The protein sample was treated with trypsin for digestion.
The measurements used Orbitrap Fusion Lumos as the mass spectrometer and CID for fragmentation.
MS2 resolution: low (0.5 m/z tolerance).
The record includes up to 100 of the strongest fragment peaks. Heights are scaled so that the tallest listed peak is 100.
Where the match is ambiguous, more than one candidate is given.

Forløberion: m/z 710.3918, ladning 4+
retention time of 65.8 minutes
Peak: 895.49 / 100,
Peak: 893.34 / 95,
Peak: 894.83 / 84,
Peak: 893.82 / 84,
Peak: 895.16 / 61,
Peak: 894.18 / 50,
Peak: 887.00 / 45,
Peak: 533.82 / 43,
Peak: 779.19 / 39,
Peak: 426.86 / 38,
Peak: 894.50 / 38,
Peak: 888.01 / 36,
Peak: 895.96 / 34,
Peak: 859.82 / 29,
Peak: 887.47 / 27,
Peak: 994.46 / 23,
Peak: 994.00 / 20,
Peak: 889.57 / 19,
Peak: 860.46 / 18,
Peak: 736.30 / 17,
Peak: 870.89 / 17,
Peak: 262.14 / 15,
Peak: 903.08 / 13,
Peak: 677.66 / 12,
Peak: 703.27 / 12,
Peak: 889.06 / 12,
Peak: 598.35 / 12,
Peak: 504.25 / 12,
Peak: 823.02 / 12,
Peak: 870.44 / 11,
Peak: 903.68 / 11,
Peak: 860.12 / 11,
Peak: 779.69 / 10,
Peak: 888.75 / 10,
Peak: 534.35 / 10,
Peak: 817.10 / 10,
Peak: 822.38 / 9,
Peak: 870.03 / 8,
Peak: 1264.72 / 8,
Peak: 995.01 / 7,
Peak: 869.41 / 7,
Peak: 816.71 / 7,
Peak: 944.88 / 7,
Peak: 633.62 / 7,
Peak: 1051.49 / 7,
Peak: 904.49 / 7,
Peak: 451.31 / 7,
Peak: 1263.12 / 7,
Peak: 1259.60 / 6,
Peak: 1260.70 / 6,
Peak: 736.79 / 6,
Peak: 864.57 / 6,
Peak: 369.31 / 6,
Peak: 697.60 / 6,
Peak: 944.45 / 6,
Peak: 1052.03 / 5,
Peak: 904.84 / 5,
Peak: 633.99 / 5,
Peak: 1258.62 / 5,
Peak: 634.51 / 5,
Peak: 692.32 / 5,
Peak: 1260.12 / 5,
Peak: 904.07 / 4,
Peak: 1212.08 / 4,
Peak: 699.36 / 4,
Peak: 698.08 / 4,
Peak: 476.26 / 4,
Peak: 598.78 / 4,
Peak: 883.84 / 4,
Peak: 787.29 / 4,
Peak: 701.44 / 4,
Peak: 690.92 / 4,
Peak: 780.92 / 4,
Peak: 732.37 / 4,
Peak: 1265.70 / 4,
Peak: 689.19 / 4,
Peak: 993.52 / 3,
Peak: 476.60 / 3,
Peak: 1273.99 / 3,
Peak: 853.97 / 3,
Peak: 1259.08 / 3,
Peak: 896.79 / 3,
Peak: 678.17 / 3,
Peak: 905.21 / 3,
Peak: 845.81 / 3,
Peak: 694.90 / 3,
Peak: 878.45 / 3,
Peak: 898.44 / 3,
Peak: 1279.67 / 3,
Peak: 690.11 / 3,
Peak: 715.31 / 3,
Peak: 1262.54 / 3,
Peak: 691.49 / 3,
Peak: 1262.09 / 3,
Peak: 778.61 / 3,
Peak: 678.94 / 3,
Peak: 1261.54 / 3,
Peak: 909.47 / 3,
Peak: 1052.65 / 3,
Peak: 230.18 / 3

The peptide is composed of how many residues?
The peptide has 16 residues.

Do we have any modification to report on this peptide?
Yes, the peptide carries a TMTpro tag on the N-terminus, a TMTpro tag on K1 and a TMTpro tag on K10.

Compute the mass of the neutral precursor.
The value is 2837.538 Da, the product of (m/z − 1.00728) and 4.

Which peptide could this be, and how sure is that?
[TMTpro]-K[TMTpro]DVDEAYMNK[TMTpro]VELESR, secure, 99%

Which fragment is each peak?
mz,ion
262.14,y2
426.86,b2 2+
504.25,y4
533.82,b4 2+
598.35,b5 2+
703.27,b10 3+
732.37,y6
736.30,b11 3+
779.19,b12 3+
817.10,b13 3+
822.38,y11 2+
859.82,b14 3+
887.00,y12 2+
944.45,y13 2+
994.46,y14 2+
1051.49,y15 2+

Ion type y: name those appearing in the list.
y2, y4, y6, y11, y12, y13, y14 and y15.

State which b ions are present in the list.
b2, b4, b5, b10, b11, b12, b13 and b14.

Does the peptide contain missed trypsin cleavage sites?
The number of missed sites is 2: after K1 and K10.

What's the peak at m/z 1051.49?
m/z 1051.49 = y15 2+; the last 15 residues (DVDEAYMNKVELESR), charge 2+.